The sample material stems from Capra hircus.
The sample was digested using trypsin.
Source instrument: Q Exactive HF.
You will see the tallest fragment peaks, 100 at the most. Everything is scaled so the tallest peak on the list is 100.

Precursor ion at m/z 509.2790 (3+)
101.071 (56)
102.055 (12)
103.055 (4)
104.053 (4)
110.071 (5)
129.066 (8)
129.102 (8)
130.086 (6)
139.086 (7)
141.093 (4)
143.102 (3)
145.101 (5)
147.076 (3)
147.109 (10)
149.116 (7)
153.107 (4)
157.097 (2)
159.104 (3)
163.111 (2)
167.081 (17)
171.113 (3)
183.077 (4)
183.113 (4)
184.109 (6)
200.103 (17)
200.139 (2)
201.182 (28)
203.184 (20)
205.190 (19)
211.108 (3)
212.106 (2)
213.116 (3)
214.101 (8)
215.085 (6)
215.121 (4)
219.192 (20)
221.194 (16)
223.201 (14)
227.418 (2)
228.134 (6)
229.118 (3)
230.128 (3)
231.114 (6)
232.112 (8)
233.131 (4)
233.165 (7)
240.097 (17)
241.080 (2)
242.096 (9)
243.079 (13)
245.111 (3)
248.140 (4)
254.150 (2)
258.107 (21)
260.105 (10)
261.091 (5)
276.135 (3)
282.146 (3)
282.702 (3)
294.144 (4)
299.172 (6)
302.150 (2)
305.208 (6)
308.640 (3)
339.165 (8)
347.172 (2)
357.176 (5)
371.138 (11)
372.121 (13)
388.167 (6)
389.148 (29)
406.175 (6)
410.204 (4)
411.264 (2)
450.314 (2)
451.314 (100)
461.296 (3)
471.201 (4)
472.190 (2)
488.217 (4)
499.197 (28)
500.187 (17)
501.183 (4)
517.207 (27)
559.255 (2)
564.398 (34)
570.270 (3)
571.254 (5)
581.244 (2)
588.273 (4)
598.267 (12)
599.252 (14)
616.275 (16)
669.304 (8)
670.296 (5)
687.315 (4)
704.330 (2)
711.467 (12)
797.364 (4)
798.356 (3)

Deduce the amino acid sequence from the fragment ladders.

The uncharged mass of the precursor at m/z 509.2790 (3+) is 1524.815 Da.

y series, read from the C-terminus, starting from water plus a proton (19.018):
y1 451.314: +432.296 = K(+304.21)
y2 564.398: +113.084 = L/I
y3 711.467: +147.069 = F
From the final y ion to the full peptide (MH+): 814.36 = a gap, left open

b ions read from the N-terminal end; the starting point is a proton (1.007):
b2 260.105: +259.098 = a gap that fits C(+57.02) + V, or M + Q (order open)
b3 389.148: +129.043 = E
b4 517.207: +128.059 = Q
b5 616.275: +99.068 = V
b6 687.315: +71.040 = A

b 687.315 plus y 711.467 differs from the neutral mass plus two protons by 128.05 = Q

These singly charged ions give only part of the sequence: (259.098 Da)EQVAQFLK[+304.2054]. Leu and Ile weigh the same, so both are written L.

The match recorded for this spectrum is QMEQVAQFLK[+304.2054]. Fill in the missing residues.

259.098 Da is QM, whose residues add up to 259.099.
Peptide mass: 1524.828 Da (calculated).

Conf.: 0.99
Matched peaks: {"y1": 451.314, "a1": 101.071, "y2": 564.398, "b3": 389.148, "b4-18": 499.197, "b4": 517.207, "internal-EQ": 258.107, "internal-AQ": 200.103, "b4-17": 500.187, "internal-EQ-18": 240.097, "b5": 616.275, "b5-17": 599.252, "b3-17": 372.121, "b2-17": 243.079, "y3": 711.467, "b5-18": 598.267, "immonium E": 102.055, "b3-18": 371.138, "b2": 260.105, "b2-18": 242.096, "a2": 232.112, "b6-18": 669.304, "internal-EQV-18": 339.165, "internal-QVA": 299.172, "internal-QV": 228.134, "internal-ME": 261.091, "b6-17": 670.296, "internal-EQV": 357.176, "b6": 687.315, "immonium M": 104.053, "b7-18": 797.364, "internal-QF-28": 248.140, "internal-MEQV": 488.217, "internal-QF": 276.135, "internal-VA": 171.113, "y2^2": 282.702, "b7-17": 798.356, "internal-AQF": 347.172, "internal-QV-28": 200.139}